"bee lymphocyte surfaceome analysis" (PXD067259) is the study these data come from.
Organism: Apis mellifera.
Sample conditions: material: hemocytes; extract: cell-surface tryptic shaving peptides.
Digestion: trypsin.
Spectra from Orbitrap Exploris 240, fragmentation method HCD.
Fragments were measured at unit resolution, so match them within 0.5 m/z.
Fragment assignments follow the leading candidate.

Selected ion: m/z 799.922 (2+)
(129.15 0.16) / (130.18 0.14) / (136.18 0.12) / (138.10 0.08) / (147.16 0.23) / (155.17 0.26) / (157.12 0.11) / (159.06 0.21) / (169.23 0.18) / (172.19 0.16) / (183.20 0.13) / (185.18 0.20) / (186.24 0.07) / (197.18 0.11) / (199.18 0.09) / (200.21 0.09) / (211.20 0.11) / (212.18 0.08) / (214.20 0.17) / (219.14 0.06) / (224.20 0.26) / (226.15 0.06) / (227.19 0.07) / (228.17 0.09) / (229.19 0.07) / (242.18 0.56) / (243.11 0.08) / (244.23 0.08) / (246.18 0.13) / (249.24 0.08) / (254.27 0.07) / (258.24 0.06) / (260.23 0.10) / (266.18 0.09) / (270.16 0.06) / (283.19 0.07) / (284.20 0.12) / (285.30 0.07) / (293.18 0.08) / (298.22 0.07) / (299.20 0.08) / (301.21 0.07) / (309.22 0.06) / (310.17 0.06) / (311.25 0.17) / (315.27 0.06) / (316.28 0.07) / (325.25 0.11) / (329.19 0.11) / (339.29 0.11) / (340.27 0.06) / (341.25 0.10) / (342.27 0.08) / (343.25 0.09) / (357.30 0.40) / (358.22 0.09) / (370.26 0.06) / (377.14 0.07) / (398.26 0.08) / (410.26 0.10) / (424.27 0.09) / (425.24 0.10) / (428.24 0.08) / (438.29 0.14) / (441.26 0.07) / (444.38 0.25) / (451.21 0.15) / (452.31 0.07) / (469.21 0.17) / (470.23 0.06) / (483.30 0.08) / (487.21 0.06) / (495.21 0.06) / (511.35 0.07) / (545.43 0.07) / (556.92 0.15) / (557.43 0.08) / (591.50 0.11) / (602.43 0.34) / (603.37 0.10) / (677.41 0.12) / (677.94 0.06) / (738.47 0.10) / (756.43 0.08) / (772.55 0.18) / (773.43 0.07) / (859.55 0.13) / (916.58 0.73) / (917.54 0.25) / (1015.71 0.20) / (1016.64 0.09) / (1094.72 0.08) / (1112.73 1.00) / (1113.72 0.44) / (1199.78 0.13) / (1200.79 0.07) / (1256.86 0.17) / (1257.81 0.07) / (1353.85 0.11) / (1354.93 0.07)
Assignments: y1-H2O = 129.15 | y1 = 147.16 | b2 = 159.06 | b3-H2O = 228.17 | y2-H2O = 242.18 | b3 = 246.18 | y2 = 260.23 | a4 = 315.27 | b4-H2O = 325.25 | y3-H2O = 339.29 | b4 = 343.25 | y3 = 357.30 | y3+i = 358.22 | y4 = 444.38 | b6-H2O = 469.21 | b6 = 487.21 | y5 = 545.43 | y12^2 = 556.92 | y6 = 602.43 | y6+i = 603.37 | y15^2 = 677.41 | y8 = 772.55 | y8+i = 773.43 | y9 = 859.55 | y10 = 916.58 | y10+i = 917.54 | y11 = 1015.71 | y11+i = 1016.64 | y12-H2O = 1094.72 | y12 = 1112.73 | y12+i = 1113.72 | y13 = 1199.78 | y13+i = 1200.79 | y14 = 1256.86 | y14+i = 1257.81 | y15 = 1353.85 | y15+i = 1354.93
Proposed peptide: TGSPGSPVGSGIGTSPIK (99%)
Mods: none; Molecular formula: C68H115N19O25; Calculated monoisotopic mass: 1597.8312 Da; Intensity explained: 55%; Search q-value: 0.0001; Organism: Apis mellifera; Neutral mass: 1597.829 Da; Stretches of unproven order: T1-G2, G11-I12